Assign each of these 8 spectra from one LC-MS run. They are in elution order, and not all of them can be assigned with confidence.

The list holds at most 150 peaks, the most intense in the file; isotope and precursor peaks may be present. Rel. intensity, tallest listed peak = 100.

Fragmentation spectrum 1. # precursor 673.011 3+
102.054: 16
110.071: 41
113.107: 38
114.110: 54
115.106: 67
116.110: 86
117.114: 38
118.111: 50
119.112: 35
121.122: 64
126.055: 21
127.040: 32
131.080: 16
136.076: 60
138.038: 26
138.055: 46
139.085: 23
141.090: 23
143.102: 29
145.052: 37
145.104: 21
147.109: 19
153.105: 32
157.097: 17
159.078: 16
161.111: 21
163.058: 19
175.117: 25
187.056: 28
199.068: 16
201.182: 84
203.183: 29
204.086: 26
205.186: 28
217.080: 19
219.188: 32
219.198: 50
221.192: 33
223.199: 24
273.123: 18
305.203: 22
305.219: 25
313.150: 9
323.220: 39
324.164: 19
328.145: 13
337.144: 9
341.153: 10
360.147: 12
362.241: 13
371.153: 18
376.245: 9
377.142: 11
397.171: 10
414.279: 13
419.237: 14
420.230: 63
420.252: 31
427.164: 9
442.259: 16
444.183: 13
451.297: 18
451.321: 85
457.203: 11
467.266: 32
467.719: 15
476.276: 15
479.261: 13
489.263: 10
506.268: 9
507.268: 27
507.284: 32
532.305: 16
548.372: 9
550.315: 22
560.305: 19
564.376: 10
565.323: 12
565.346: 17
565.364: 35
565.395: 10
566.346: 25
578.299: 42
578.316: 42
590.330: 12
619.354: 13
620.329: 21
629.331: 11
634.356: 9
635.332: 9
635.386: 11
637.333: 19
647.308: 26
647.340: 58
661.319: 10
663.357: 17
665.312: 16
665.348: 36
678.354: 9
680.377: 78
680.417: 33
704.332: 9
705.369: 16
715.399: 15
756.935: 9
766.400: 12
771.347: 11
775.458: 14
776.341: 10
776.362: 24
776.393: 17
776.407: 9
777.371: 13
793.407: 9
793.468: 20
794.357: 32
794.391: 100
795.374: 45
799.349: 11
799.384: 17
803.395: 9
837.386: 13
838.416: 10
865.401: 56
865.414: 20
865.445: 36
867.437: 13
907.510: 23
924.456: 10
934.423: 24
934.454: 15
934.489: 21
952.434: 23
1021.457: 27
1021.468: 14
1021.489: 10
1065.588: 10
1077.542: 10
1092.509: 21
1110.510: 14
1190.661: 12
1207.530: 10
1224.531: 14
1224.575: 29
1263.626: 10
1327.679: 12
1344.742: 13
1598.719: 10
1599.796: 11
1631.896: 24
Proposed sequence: (+304.21)-DSASEASSANLN(+0.98)NK(+304.21) [possible] / (+304.21)-DSASEASSANLNN(+0.98)K(+304.21) [possible]
Identified fragments (first sequence): [(794.391, "b5"), (116.110, "reporter"), (451.321, "y1"), (680.377, "y3"), (115.106, "reporter"), (121.122, "reporter"), (420.230, "b1"), (647.340, "b4-H2O"), (114.110, "reporter"), (118.111, "reporter"), (578.316, "b3"), (113.107, "reporter"), (117.114, "reporter"), (665.348, "b4"), (119.112, "reporter"), (565.364, "y2"), (1224.575, "b10"), (507.268, "b2"), (776.362, "b5-H2O"), (907.510, "y5"), (952.434, "b7"), (550.315, "a3"), (1092.509, "b9-H2O"), (793.468, "y4"), (865.414, "b6"), (560.305, "b3-H2O"), (663.357, "y3-NH3"), (799.384, "y13^2"), (102.054, "E immonium"), (934.454, "b7-H2O"), (1110.510, "b9"), (775.458, "y4-H2O"), (1021.468, "b8-H2O"), (777.371, "b5-H2O M+1"), (360.147, "int SSAN"), (457.203, "int NLN(+0.98)N"), (924.456, "a7"), (1065.588, "y7"), (1207.530, "b10-NH3"), (489.263, "b2-H2O")]

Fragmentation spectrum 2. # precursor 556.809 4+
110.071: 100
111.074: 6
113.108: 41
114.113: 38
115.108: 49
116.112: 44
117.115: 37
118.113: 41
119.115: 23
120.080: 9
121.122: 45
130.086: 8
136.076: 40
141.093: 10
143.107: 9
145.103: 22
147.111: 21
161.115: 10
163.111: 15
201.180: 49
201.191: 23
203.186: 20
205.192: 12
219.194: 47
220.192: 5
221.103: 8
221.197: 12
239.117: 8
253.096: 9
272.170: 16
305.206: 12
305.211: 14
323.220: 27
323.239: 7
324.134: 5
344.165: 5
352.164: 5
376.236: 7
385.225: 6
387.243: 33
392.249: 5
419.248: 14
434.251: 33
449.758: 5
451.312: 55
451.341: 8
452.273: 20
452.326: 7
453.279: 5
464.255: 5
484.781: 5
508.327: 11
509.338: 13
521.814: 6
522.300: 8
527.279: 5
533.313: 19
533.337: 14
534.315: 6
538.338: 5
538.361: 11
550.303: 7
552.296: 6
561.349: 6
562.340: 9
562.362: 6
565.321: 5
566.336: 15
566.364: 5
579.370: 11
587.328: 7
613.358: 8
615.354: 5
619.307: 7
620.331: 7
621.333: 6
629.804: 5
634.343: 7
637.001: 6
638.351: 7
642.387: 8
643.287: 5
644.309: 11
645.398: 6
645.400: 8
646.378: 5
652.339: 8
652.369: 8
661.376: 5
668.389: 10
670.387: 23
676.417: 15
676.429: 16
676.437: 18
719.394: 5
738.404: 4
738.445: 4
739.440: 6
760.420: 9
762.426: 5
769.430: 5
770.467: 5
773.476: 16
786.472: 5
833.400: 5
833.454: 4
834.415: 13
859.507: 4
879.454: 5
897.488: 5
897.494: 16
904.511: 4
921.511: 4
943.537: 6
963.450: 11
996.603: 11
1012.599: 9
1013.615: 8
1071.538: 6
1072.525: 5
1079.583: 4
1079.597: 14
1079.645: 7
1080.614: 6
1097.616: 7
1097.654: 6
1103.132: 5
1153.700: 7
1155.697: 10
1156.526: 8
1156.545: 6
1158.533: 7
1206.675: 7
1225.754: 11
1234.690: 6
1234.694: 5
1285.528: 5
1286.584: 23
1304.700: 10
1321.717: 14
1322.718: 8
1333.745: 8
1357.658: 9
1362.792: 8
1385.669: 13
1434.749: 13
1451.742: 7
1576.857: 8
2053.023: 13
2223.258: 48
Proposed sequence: not identified

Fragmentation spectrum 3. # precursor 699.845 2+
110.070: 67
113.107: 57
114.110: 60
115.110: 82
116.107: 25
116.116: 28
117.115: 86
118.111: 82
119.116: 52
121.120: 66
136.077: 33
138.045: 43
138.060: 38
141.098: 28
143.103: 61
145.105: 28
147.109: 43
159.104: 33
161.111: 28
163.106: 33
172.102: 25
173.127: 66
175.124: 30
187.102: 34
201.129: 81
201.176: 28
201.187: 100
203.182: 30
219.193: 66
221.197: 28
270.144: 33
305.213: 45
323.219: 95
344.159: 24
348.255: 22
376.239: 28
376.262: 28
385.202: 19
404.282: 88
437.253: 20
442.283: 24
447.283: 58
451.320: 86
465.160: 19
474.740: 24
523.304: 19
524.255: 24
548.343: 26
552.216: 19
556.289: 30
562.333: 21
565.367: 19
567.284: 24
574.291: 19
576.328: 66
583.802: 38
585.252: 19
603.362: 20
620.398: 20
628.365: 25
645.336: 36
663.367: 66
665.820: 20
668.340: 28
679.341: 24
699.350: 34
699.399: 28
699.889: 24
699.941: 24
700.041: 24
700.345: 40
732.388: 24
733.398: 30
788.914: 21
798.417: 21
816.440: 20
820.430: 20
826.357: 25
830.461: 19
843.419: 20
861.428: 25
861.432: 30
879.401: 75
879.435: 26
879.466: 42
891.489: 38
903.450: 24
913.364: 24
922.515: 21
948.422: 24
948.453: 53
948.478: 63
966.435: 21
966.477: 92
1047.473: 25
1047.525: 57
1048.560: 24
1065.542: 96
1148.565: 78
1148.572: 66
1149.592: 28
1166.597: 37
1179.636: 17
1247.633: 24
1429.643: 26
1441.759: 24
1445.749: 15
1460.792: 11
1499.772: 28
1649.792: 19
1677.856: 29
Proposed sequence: (+304.21)-AAESSESVTVD [confident]
Monoisotopic mass: 1397.6829 Da; Matched intensity: 32%; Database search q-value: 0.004; Cleavage: one end was not made by the enzyme
Identified fragments: [(1065.542, "b8"), (966.477, "b7"), (117.115, "reporter"), (118.111, "reporter"), (115.110, "reporter"), (121.120, "reporter"), (576.328, "b3"), (1148.572, "b9-H2O"), (663.367, "b4"), (114.110, "reporter"), (447.283, "b2"), (113.107, "reporter"), (1047.525, "b8-H2O"), (948.453, "b7-H2O"), (119.116, "reporter"), (305.213, "cleaved tag"), (1166.597, "b9"), (116.116, "reporter"), (548.343, "a3"), (879.435, "b6"), (861.428, "b6-H2O"), (116.107, "reporter"), (732.388, "b5-H2O"), (1247.633, "b10-H2O"), (348.255, "a1")]

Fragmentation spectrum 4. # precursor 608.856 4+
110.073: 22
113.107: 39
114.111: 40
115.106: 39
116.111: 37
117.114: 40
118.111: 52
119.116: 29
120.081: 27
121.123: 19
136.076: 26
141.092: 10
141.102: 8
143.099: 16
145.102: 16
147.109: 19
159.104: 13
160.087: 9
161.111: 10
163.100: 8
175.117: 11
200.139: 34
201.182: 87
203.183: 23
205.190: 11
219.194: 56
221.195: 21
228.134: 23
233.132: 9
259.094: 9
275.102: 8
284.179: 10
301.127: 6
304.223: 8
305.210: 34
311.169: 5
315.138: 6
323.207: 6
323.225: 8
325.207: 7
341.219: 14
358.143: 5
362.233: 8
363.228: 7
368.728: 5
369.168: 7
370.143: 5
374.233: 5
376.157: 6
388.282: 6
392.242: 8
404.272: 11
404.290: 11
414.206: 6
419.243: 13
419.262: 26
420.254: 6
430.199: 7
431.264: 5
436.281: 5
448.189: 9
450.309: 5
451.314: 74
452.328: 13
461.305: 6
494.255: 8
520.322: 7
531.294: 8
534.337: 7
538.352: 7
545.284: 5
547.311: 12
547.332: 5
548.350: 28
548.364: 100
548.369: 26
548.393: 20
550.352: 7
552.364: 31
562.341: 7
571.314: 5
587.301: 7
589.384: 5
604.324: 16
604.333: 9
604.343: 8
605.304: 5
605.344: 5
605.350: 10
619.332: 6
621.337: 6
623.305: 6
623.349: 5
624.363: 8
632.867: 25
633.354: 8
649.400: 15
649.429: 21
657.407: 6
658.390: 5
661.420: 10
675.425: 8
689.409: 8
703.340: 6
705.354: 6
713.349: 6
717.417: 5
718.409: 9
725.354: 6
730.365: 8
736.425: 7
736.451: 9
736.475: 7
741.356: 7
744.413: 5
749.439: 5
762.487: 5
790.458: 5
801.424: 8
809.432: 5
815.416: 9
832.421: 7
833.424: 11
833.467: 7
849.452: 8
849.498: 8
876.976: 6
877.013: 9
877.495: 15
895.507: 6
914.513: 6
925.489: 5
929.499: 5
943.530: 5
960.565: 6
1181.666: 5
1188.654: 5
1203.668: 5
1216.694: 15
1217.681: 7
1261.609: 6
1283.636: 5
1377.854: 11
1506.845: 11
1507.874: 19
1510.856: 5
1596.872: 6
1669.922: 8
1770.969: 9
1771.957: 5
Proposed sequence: (+304.21)-NQGLDK(+304.21)LEYTLPK(+304.21) with an M+1 precursor [confident]
Monoisotopic mass: 2430.4250 Da; Matched intensity: 33%; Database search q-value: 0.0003
Identified fragments: [(451.314, "y1"), (118.111, "reporter"), (114.111, "reporter"), (117.114, "reporter"), (113.107, "reporter"), (115.106, "reporter"), (116.111, "reporter"), (305.210, "cleaved tag"), (119.116, "reporter"), (136.076, "Y immonium"), (419.262, "b1"), (548.369, "y2"), (632.867, "b6^2"), (877.495, "b10-NH3^2"), (547.311, "b2"), (1506.845, "b8"), (1377.854, "b7"), (604.333, "b3"), (1770.969, "b10"), (815.416, "b5-NH3"), (1669.922, "b9"), (689.409, "b7^2"), (849.498, "y9-NH3^2"), (675.425, "int K(+304.21)LE"), (624.363, "b6-NH3^2"), (604.343, "precursor-NH3^4"), (587.301, "b3-NH3"), (876.976, "b10-H2O^2"), (717.417, "b4"), (790.458, "int DK(+304.21)LE"), (762.487, "y4")]

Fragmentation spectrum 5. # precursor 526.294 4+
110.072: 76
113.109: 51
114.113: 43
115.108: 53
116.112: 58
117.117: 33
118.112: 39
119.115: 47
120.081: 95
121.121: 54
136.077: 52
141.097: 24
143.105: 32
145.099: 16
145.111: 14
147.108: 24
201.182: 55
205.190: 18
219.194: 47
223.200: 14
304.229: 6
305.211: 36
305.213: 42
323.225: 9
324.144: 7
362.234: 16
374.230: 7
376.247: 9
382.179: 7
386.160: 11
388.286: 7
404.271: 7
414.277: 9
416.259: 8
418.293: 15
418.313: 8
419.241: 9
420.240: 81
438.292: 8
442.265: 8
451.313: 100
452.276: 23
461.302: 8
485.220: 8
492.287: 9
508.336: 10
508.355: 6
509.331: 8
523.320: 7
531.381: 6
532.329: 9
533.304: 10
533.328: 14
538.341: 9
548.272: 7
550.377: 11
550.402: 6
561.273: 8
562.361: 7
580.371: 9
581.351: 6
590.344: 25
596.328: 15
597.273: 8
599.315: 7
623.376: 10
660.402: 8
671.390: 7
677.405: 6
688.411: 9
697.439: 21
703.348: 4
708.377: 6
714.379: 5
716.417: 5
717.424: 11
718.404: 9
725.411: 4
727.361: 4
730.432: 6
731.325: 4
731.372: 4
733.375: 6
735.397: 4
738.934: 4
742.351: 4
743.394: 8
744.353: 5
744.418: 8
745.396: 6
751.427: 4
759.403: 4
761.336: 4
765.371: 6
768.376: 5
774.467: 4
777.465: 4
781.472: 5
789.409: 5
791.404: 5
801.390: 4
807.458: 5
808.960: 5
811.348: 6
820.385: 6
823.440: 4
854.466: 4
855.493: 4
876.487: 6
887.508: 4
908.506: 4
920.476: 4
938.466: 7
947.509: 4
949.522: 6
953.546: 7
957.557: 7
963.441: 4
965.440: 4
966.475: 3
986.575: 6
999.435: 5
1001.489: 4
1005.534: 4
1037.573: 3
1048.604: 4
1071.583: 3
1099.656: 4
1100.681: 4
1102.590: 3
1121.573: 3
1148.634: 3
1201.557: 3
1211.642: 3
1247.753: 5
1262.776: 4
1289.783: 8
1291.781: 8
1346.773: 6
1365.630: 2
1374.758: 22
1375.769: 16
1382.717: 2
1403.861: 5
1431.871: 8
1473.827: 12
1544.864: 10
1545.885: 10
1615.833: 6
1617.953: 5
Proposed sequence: (+304.21)-DLGPGFYVN(+0.98)HFVK(+304.21) [possible] / (+304.21)-DLGPGFYVNHFVK(+304.21) with an M+1 precursor [unlikely]
Identified fragments (first sequence): [(451.313, "y1"), (420.240, "b1"), (110.072, "H immonium"), (116.112, "reporter"), (121.121, "reporter"), (115.108, "reporter"), (136.077, "Y immonium"), (113.109, "reporter"), (119.115, "reporter"), (114.113, "reporter"), (118.112, "reporter"), (305.211, "cleaved tag"), (117.117, "reporter"), (590.344, "b3"), (533.328, "b2"), (550.377, "y2"), (744.418, "b5"), (562.361, "a3"), (949.522, "y5"), (708.377, "y9^2"), (768.376, "b11-NH3^2"), (703.348, "b10^2"), (1048.604, "y6")]

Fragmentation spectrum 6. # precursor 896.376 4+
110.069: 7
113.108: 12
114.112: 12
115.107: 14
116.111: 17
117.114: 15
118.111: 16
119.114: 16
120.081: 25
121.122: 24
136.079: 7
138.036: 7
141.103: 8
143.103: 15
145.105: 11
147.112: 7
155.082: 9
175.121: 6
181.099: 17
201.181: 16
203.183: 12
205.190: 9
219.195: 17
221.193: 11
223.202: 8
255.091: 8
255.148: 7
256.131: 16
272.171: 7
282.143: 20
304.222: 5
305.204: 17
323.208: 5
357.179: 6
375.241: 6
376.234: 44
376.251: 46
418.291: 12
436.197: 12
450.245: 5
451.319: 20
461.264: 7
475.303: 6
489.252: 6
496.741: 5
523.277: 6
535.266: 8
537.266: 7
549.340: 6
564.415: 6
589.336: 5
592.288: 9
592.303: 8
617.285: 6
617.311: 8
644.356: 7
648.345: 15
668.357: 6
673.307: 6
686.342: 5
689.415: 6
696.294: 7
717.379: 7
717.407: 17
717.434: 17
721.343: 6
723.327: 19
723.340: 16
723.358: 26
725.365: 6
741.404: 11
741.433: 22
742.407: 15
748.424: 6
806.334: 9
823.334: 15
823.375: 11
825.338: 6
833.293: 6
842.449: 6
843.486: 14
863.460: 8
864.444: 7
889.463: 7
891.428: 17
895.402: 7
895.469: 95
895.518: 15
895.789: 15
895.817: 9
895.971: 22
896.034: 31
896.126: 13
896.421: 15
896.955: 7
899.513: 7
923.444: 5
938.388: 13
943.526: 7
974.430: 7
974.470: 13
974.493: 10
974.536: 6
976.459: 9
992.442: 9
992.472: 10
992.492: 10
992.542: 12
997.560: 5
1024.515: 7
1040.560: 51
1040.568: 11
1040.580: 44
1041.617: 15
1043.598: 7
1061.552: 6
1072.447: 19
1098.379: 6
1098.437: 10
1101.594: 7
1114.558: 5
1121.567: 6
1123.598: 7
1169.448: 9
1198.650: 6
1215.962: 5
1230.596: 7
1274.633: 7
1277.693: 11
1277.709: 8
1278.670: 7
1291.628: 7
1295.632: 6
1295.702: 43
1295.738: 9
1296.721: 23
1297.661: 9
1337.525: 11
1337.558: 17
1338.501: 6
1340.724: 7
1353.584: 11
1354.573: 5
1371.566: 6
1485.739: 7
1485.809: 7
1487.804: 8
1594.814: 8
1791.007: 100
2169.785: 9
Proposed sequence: (+304.21)-APPFFQC(+57.02)TC(+57.02)GDTFDHC(+57.02)PAAC(+57.02)N(+0.98)QC(+57.02)VC(+57.02)TR [likely] / (+304.21)-APPFFQC(+57.02)TC(+57.02)GDTFDHC(+57.02)PAAC(+57.02)NQ(+0.98)C(+57.02)VC(+57.02)TR [unlikely]
Identified fragments (first sequence): [(376.251, "b1"), (121.122, "reporter"), (116.111, "reporter"), (717.434, "b4"), (118.111, "reporter"), (119.114, "reporter"), (117.114, "reporter"), (115.107, "reporter"), (938.388, "y7"), (992.542, "b6"), (114.112, "reporter"), (113.108, "reporter"), (436.197, "y3"), (1337.525, "y11"), (1169.448, "y9"), (806.334, "y6-NH3"), (2169.785, "y18"), (535.266, "y4"), (110.069, "H immonium"), (175.121, "y1"), (974.536, "b6-H2O"), (1371.566, "b21-H2O^2"), (1215.962, "y20^2")]

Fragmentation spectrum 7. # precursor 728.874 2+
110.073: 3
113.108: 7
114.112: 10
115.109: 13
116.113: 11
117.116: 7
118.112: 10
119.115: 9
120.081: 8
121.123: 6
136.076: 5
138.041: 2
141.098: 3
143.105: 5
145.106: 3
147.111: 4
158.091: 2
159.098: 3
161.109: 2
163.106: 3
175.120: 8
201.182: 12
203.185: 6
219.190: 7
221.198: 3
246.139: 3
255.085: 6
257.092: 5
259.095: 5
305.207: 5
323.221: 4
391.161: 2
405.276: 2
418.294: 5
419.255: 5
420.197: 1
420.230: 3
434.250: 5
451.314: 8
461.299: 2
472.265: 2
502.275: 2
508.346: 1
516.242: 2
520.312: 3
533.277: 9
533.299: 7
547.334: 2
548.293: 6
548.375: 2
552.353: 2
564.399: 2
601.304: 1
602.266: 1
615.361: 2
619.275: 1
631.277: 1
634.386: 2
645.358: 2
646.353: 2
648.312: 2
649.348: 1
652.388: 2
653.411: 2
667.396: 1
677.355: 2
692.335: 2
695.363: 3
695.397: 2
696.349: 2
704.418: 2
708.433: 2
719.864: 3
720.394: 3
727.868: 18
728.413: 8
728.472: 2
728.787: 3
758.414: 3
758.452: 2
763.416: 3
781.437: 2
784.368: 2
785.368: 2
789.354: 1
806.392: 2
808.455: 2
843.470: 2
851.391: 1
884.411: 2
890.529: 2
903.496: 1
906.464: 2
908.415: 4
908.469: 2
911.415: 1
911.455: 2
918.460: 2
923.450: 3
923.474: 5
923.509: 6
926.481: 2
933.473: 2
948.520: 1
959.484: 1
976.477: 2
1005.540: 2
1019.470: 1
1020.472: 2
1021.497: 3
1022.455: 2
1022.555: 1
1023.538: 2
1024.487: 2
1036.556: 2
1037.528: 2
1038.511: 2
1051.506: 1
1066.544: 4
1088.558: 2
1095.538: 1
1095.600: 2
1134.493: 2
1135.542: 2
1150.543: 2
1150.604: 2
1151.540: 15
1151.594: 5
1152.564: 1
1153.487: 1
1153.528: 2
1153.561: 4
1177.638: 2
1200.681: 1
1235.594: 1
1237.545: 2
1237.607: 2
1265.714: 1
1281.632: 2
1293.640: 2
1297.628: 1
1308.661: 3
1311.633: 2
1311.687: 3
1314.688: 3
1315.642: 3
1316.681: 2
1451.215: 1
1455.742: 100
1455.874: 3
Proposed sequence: (+304.21)-NEFIDIMNR with an M+1 precursor [likely]
Identified fragments: [(1455.742, "precursor"), (115.109, "reporter"), (116.113, "reporter"), (114.112, "reporter"), (118.112, "reporter"), (119.115, "reporter"), (533.277, "y4"), (175.120, "y1"), (113.108, "reporter"), (117.116, "reporter"), (548.293, "b2"), (923.474, "b5"), (419.255, "b1"), (520.312, "a2"), (719.864, "precursor-NH3^2"), (695.363, "b3"), (158.091, "y1-NH3"), (808.455, "b4"), (1036.556, "b6"), (908.469, "y7"), (1020.472, "y8-NH3"), (1281.632, "b8"), (648.312, "y5"), (677.355, "b3-H2O"), (906.464, "b5-NH3"), (631.277, "y5-NH3"), (420.197, "y3")]

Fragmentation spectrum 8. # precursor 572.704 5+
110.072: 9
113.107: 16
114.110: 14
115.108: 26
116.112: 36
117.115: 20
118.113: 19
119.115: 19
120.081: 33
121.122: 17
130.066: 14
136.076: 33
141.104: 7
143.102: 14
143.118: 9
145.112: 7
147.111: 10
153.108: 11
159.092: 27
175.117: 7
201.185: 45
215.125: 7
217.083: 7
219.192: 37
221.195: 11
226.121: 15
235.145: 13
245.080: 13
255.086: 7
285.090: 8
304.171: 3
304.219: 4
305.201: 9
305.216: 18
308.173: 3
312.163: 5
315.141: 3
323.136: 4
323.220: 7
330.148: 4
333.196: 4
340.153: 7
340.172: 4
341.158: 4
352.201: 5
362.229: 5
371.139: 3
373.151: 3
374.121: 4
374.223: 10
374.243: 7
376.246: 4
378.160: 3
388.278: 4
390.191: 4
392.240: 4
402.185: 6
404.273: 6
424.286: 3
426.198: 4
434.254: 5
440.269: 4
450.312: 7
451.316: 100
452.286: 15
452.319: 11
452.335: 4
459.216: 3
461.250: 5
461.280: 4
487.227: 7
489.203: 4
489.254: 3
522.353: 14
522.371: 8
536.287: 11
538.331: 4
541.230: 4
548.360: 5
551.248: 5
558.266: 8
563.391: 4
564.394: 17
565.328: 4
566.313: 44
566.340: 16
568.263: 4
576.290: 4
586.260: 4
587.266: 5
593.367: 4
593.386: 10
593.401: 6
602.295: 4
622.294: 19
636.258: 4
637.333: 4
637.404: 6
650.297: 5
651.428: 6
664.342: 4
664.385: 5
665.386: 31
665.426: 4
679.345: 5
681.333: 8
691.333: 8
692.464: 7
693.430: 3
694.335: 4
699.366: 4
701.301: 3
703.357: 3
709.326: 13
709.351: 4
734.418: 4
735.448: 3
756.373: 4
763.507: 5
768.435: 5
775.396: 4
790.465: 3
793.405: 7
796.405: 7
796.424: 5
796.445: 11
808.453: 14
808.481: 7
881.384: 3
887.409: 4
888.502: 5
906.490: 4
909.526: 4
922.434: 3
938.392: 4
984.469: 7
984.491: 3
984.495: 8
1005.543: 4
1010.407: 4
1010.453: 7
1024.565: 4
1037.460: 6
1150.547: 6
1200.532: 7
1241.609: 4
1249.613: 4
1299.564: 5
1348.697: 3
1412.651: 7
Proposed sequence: VYDEELQEGHVLVVPQNFAVAAK(+304.21) [probable]
Monoisotopic mass: 2858.5121 Da; Matched intensity: 31%; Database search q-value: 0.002
Identified fragments: [(451.316, "y1"), (116.112, "reporter"), (136.076, "Y immonium"), (115.108, "reporter"), (117.115, "reporter"), (118.113, "reporter"), (119.115, "reporter"), (121.122, "reporter"), (113.107, "reporter"), (114.110, "reporter"), (522.353, "y2"), (235.145, "a2"), (452.319, "y1 M+1"), (593.386, "y3"), (110.072, "H immonium"), (558.266, "int PQNFA"), (1412.651, "b12"), (1200.532, "b10"), (487.227, "int PQNF"), (692.464, "y4"), (763.507, "y5"), (1299.564, "b11"), (650.297, "b11^2"), (636.258, "b5"), (489.203, "b4-H2O"), (374.121, "int DEE"), (756.373, "b13^2"), (378.160, "b3")]

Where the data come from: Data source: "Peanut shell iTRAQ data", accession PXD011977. Biological source: Arachis hypogaea. Conditions of this sample: run type: fraction series; material: shell; extract: high-pH reversed-phase peptide fraction; itraq channels: mixed treatment conditions. Digestion protease: trypsin. Spectrometer: TripleTOF 5600.